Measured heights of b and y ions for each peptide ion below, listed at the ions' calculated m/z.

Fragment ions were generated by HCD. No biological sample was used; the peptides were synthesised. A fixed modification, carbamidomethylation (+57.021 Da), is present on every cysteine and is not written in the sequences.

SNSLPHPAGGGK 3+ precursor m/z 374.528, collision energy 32
(147.113,4) [y1]
(202.082,14) [b2]
(204.134,3) [y2]
(243.637,7) [y6^2]
(261.156,4) [y3]
(289.114,2) [b3]
(312.167,15) [y7^2]
(318.177,16) [y4]
(360.693,18) [y8^2]
(389.214,13) [y5]
(417.235,1) [y9^2]
(460.751,1) [y10^2]
(486.267,100) [y6]
(623.326,6) [y7]
(720.379,15) [y8]
(920.495,1) [y10]

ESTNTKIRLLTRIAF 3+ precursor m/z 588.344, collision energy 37
(166.086,25) [y1]
(217.082,8) [b2]
(237.123,7) [y2]
(495.316,18) [y8^2]
(506.309,4) [y4]
(551.858,40) [y9^2]
(607.356,21) [y5]
(615.906,59) [y10^2]
(666.430,100) [y11^2]
(720.440,12) [y6]
(723.451,77) [y12^2]
(773.975,77) [y13^2]
(817.491,37) [y14^2]
(833.524,14) [y7]

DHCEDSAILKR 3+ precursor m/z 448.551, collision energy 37
(175.119,58) [y1]
(208.653,4) [y3^2]
(253.093,58) [b2]
(265.195,7) [y4^2]
(271.587,1) [b4^2]
(300.713,3) [y5^2]
(303.214,34) [y2]
(329.100,2) [b5^2]
(344.229,3) [y6^2]
(372.616,2) [b6^2]
(401.743,1) [y7^2]
(413.124,22) [b3]
(416.298,100) [y3]
(466.264,1) [y8^2]
(529.382,48) [y4]
(542.166,16) [b4]
(546.279,1) [y9^2]
(600.419,14) [y5]
(657.193,18) [b5]
(687.451,9) [y6]
(744.225,12) [b6]
(802.478,8) [y7]
(815.262,5) [b7]
(928.346,1) [b8]
(931.521,2) [y8]

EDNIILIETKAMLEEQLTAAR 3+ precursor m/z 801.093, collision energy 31
(175.119,41) [y1]
(245.077,8) [b2]
(246.156,9) [y2]
(317.193,7) [y3]
(359.120,67) [b3]
(418.241,43) [y4]
(472.204,32) [b4]
(531.325,27) [y5]
(585.288,8) [b5]
(659.383,30) [y6]
(680.866,8) [y12^2]
(698.372,9) [b6]
(788.426,41) [y7]
(795.911,21) [y14^2]
(852.453,52) [y15^2]
(908.995,58) [y16^2]
(917.469,100) [y8]
(965.538,66) [y17^2]
(1030.553,42) [y9]
(1079.101,8) [y19^2]
(1161.593,32) [y10]
(1232.630,43) [y11]

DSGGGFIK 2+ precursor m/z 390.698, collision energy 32
(147.113,41) [y1]
(203.066,23) [b2]
(260.197,34) [y2]
(261.158,3) [y5^2]
(289.668,1) [y6^2]
(333.184,3) [y7^2]
(374.131,1) [b5]
(407.265,7) [y3]
(464.287,13) [y4]
(521.308,37) [y5]
(578.330,100) [y6]
(665.362,11) [y7]

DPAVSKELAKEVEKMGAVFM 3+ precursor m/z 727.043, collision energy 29
(150.058,32) [y1]
(213.087,10) [b2]
(284.124,24) [b3]
(297.127,49) [y2]
(383.193,9) [b4]
(456.245,2) [b9^2]
(520.293,3) [b10^2]
(584.814,11) [b11^2]
(598.320,3) [b6]
(634.348,8) [b12^2]
(726.883,100) [y13^2]
(762.917,4) [b14^2]
(783.389,3) [y7]
(791.404,4) [y14^2]
(828.437,3) [b15^2]
(840.446,3) [b8]
(855.452,5) [y15^2]
(892.467,10) [b17^2]
(898.968,22) [y16^2]
(911.483,8) [b9]
(912.432,6) [y8]
(942.001,42) [b18^2]
(948.502,13) [y17^2]
(984.021,6) [y18^2]
(1011.500,6) [y9]
(1015.535,15) [b19^2]
(1140.543,3) [y10]

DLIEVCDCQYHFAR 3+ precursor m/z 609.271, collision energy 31
(175.119,22) [y1]
(229.118,88) [b2]
(246.156,25) [y2]
(342.202,22) [b3]
(393.224,34) [y3]
(471.245,9) [b4]
(491.222,16) [y7^2]
(530.283,45) [y4]
(548.735,21) [y8^2]
(628.750,100) [y9^2]
(678.285,86) [y10^2]
(693.347,27) [y5]
(742.806,59) [y11^2]
(799.348,28) [y12^2]
(821.405,12) [y6]
(981.436,19) [y7]
(1096.463,25) [y8]
(1256.494,19) [y9]
(1355.562,5) [y10]